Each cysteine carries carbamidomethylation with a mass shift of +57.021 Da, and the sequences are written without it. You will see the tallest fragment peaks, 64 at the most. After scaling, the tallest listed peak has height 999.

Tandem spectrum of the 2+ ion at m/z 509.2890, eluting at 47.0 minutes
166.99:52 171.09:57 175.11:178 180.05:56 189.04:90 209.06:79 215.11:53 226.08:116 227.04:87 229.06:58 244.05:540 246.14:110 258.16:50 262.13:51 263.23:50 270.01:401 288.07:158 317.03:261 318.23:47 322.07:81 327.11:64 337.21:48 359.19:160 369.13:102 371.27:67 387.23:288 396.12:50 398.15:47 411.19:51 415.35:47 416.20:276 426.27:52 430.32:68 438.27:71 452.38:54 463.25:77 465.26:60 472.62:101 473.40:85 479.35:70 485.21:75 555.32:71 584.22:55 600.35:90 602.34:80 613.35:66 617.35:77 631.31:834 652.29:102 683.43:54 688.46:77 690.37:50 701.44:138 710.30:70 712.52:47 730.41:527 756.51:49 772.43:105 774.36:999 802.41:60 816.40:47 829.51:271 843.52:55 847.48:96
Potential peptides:
1) STVVQSVAAR (near certain, 99%)
Precursor error: +2.0 ppm | Intensity explained: 48% | Backbone bonds with an ion: 7 of 9 | Residues whose order the peaks leave open: S1-T2, Q5-S6
Fragment matches:
166.99 52 n/a
171.09 57 b2-H2O
175.11 178 y1
180.05 56 n/a
189.04 90 b2
209.06 79 n/a
215.11 53 n/a
226.08 116 n/a
227.04 87 n/a
229.06 58 n/a
244.05 540 n/a
246.14 110 y2
258.16 50 n/a
262.13 51 n/a
263.23 50 n/a
270.01 401 b3-H2O
288.07 158 b3
317.03 261 n/a
318.23 47 n/a
322.07 81 n/a
327.11 64 n/a
337.21 48 n/a
359.19 160 a4
369.13 102 b4-H2O
371.27 67 n/a
387.23 288 b4
396.12 50 n/a
398.15 47 n/a
411.19 51 n/a
415.35 47 n/a
416.20 276 y4
426.27 52 n/a
430.32 68 n/a
438.27 71 n/a
452.38 54 n/a
463.25 77 n/a
465.26 60 n/a
472.62 101 n/a
473.40 85 n/a
479.35 70 n/a
485.21 75 y5-H2O
555.32 71 n/a
584.22 55 b6-H2O
600.35 90 n/a
602.34 80 b6
613.35 66 y6-H2O
617.35 77 n/a
631.31 834 y6
652.29 102 n/a
683.43 54 b7-H2O
688.46 77 n/a
690.37 50 n/a
701.44 138 b7
710.30 70 n/a
712.52 47 n/a
730.41 527 y7
756.51 49 n/a
772.43 105 b8
774.36 999 n/a
802.41 60 n/a
816.40 47 n/a
829.51 271 y8
843.52 55 b9
847.48 96 n/a

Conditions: Organism(s): Leishmania donovani. Recorded for this sample: strain: HU3; material: promastigote cells; time: mid-logarithmic growth phase; medium: RPMI with 10% fetal bovine serum and hemin. Proteins were digested with trypsin. The experiment used LTQ Orbitrap Velos as its mass spectrometer. Low-resolution MS/MS; allow 0.5 m/z on fragment masses.